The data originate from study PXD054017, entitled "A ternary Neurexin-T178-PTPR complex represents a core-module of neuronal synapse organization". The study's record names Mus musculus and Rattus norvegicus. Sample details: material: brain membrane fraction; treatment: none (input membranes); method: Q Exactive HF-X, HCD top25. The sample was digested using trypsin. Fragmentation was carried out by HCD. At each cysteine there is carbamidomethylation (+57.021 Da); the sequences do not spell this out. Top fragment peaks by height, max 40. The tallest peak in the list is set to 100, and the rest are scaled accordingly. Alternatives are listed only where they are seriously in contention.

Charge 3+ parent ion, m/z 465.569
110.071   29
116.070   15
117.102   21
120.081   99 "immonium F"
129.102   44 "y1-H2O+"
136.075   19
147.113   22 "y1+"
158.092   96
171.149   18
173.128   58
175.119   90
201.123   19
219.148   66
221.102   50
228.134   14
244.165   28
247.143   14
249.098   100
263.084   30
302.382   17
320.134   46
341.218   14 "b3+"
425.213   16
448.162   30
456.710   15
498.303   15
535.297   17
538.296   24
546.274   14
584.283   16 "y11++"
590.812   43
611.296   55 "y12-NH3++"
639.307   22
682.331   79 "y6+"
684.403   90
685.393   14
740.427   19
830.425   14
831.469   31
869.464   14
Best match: RAIDGVTFSEGDK
Match probability: 90%
Backbone bonds with an ion: 4 of 12
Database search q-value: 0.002
Measured neutral mass: 1393.685 Da
Residues the ladder does not order: R1-A2, D4-T7, F8-D12